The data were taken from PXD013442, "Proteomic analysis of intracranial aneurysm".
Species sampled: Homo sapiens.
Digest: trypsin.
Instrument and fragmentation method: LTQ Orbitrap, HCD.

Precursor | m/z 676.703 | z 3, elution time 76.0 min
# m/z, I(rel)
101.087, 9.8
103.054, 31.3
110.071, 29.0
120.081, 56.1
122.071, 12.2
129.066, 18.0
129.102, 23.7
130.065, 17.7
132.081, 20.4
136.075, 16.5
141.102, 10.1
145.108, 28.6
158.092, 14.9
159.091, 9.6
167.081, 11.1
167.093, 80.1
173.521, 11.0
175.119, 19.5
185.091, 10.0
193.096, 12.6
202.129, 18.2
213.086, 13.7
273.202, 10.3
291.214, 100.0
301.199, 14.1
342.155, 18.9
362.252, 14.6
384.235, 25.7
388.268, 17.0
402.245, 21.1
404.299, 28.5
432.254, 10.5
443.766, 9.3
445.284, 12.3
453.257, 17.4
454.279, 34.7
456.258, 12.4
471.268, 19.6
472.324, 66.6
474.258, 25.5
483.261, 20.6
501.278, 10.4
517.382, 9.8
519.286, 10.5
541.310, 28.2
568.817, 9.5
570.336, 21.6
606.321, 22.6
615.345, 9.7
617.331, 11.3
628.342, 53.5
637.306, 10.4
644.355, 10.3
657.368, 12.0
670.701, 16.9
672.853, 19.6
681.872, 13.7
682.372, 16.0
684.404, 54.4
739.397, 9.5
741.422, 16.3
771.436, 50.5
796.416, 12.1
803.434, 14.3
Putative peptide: [iTRAQ4plex]-GVTSVSQIFH[Carbamidomethyl]SPDLAIR (confidence 0.90)
Modified residues: an iTRAQ 4-plex tag on the N-terminus and carbamidomethylation on H10
Calculated monoisotopic mass: 2027.0922 Da
Intensity explained: 40%
Cleavages seen: 9 of 16
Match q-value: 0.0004
Measured neutral mass: 2027.087 Da
Order not shown by the fragments: S4-Q7, I8-F9, P12-D13, L14-I16
Matched peaks: [(110.071, "Imm-H"), (120.081, "Imm-F"), (145.108, "intact tag"), (158.092, "y1-NH3"), (175.119, "y1"), (202.129, "b1"), (273.202, "a2"), (301.199, "b2"), (384.235, "b3-H2O"), (402.245, "b3"), (471.268, "b4-H2O"), (472.324, "y4"), (474.258, "y8-H2O^2"), (483.261, "y8^2"), (570.336, "b5-H2O"), (657.368, "b6-H2O"), (670.701, "prec-H2O^3"), (672.853, "b11^2"), (684.404, "y6"), (771.436, "y7"), (803.434, "b7")]